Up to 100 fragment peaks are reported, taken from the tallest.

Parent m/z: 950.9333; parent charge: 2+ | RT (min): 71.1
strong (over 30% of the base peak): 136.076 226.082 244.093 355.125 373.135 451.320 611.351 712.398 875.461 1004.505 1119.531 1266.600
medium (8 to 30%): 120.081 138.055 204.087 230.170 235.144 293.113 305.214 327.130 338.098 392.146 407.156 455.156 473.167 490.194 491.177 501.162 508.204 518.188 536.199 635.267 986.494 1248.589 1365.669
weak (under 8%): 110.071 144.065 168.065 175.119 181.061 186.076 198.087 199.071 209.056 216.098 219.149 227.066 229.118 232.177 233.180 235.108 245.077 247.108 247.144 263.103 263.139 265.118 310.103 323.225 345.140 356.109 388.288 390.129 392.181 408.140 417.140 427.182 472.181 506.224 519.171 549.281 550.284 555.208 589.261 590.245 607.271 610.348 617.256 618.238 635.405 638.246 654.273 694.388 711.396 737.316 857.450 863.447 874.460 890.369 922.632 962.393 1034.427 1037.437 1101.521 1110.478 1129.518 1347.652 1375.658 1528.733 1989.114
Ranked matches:
  ENEYVFDEYTC(cam)K(tmtpro), probability 99%
Precursor mass error: -0.0 ppm
Intensity explained: 79%
Cleavages seen: 10 of 11
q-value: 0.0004
Source protein: Metabotropic glutamate receptor 5 (Grm5, P31424)
Location: 538-549
Protein's organism: Rattus norvegicus
Observed mass: 1899.852 Da
Residues the ladder does not order: E1-N2
Matched peaks: {"y1 +K(tmtpro)": 451.320, "y2 +C(cam)": 611.351, "y3 +T": 712.398, "y4 +Y": 875.461, "y5 +E": 1004.505, "y6 +D": 1119.531, "y7 +F": 1266.600, "y8 +V": 1365.669, "y9 +Y": 1528.733, "b2 +EN": 244.093, "b3 +E": 373.135, "b4 +Y": 536.199, "b5 +V": 635.267, "y3-H2O": 694.388, "y4-H2O": 857.450, "y5-H2O": 986.494, "y6-H2O": 1101.521, "y7-H2O": 1248.589, "y8-H2O": 1347.652, "b2-H2O": 226.082, "b2-NH3": 227.066, "b3-H2O": 355.125, "b3-NH3": 356.109, "b4-H2O": 518.188, "b4-NH3": 519.171, "b5-H2O": 617.256, "b5-NH3": 618.238, "a2": 216.098, "a3": 345.140, "a4": 508.204, "a5": 607.271, "internal-VF-CO": 219.149, "internal-FD-CO": 235.108, "internal-YV-CO": 235.144, "internal-DE": 245.077, "internal-YT-H2O": 247.108, "internal-VF": 247.144, "internal-FD": 263.103, "internal-YV": 263.139, "internal-YT": 265.118, "internal-EY": 293.113, "internal-DEY-H2O": 390.129, "internal-FDE": 392.146, "internal-EYV": 392.181, "internal-NEY": 407.156, "internal-DEY": 408.140, "internal-NEYV": 506.224, "internal-FDEY": 555.208, "immonium F": 120.081, "immonium Y": 136.076, "intact tag": 305.214}

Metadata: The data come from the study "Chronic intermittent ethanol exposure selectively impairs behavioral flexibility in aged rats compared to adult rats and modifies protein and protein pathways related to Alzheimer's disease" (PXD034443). The sample was taken from Rattus norvegicus. Experimental condition: material: hippocampus; time: young adult (8 weeks old at start); tmt mix: ethanol gavage and water gavage rats; fraction: 6. The protease here was trypsin. Run on Q Exactive HF.